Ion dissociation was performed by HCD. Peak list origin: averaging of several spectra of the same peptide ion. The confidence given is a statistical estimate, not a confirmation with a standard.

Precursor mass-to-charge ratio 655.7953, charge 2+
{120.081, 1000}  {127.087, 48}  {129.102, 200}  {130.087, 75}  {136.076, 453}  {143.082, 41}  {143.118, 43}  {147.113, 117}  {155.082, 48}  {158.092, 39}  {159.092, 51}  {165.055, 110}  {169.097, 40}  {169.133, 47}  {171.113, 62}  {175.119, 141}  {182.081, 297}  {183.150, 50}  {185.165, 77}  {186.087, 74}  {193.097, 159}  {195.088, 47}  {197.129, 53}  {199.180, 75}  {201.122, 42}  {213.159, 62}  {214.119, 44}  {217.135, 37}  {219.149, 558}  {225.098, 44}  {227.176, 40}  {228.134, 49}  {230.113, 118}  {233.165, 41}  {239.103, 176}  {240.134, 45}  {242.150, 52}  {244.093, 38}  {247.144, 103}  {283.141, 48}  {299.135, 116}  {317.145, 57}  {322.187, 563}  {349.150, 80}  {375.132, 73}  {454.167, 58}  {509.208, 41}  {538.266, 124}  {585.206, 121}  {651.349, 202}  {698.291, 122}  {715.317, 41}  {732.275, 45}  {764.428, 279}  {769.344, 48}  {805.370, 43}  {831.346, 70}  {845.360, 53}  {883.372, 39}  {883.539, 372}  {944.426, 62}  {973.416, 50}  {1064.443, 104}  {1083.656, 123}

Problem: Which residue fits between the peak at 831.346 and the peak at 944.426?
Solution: That is a gap of 113.080, so it matches leucine or isoleucine (L/I) (residue mass 113.084).

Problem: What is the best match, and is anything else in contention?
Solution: VFGN[Deamidated]SHGMLQGY
Posterior probability: 0.99
Other possibilities: -

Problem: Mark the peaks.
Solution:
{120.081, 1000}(imm(F))  {127.087, 48}(unassigned)  {129.102, 200}(unassigned)  {130.087, 75}(unassigned)  {136.076, 453}(imm(Y))  {143.082, 41}(unassigned)  {143.118, 43}(unassigned)  {147.113, 117}(unassigned)  {155.082, 48}(unassigned)  {158.092, 39}(unassigned)  {159.092, 51}(unassigned)  {165.055, 110}(unassigned)  {169.097, 40}(unassigned)  {169.133, 47}(unassigned)  {171.113, 62}(unassigned)  {175.119, 141}(unassigned)  {182.081, 297}(y1)  {183.150, 50}(unassigned)  {185.165, 77}(unassigned)  {186.087, 74}(unassigned)  {193.097, 159}(unassigned)  {195.088, 47}(unassigned)  {197.129, 53}(unassigned)  {199.180, 75}(unassigned)  {201.122, 42}(unassigned)  {213.159, 62}(unassigned)  {214.119, 44}(unassigned)  {217.135, 37}(unassigned)  {219.149, 558}(a2)  {225.098, 44}(unassigned)  {227.176, 40}(unassigned)  {228.134, 49}(unassigned)  {230.113, 118}(unassigned)  {233.165, 41}(unassigned)  {239.103, 176}(y2)  {240.134, 45}(unassigned)  {242.150, 52}(unassigned)  {244.093, 38}(unassigned)  {247.144, 103}(b2)  {283.141, 48}(unassigned)  {299.135, 116}(unassigned)  {317.145, 57}(unassigned)  {322.187, 563}(unassigned)  {349.150, 80}(y3-H2O)  {375.132, 73}(unassigned)  {454.167, 58}(unassigned)  {509.208, 41}(unassigned)  {538.266, 124}(unassigned)  {585.206, 121}(unassigned)  {651.349, 202}(unassigned)  {698.291, 122}(unassigned)  {715.317, 41}(unassigned)  {732.275, 45}(unassigned)  {764.428, 279}(unassigned)  {769.344, 48}(unassigned)  {805.370, 43}(y7)  {831.346, 70}(b8)  {845.360, 53}(unassigned)  {883.372, 39}(unassigned)  {883.539, 372}(unassigned)  {944.426, 62}(b9)  {973.416, 50}(unassigned)  {1064.443, 104}(y10)  {1083.656, 123}(unassigned)

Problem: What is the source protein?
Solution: Metalloprotease PmbA (pmbA, P0AFK0), residues 171 to 182.

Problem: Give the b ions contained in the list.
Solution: b2, b8 and b9.